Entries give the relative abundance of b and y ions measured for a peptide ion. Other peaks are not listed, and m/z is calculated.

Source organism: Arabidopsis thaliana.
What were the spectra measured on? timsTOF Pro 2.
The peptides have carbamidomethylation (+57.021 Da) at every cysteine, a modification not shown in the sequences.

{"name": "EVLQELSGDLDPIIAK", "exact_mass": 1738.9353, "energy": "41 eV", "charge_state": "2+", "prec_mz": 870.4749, "Mz": [470.2609,541.3708,599.3035,656.3978,712.3876,769.4818,799.4196,941.5302,971.4680,1028.5623,1141.6464,1270.6890], "I": [26,100,58,47,64,15,42,94,8,44,66,17], "label": ["b4","y5","b5","y6","b6","y7","b7","y9","b9","y10","y11","y12"]}

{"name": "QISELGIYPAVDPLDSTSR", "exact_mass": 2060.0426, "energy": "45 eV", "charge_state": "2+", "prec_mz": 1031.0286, "Mz": [450.2307,571.3086,628.3301,741.4141,775.3945,890.4214,904.4775,989.4898,1157.5797,1320.6431,1490.7485], "I": [95,29,100,60,73,72,92,61,37,47,53], "label": ["y4","b5","b6","b7","y7","y8","b8","y9","y11","y12","y14"]}

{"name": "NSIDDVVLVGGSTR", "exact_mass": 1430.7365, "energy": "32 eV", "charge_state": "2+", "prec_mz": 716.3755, "Mz": [430.1932,477.2416,545.2202,576.3100,644.2886,689.3940,788.4625,856.4411,887.5309,1002.5579,1117.5848], "I": [16,34,33,100,46,25,76,19,5,25,45], "label": ["b4","y5","b5","y6","b6","y7","y8","b8","y9","y10","y11"]}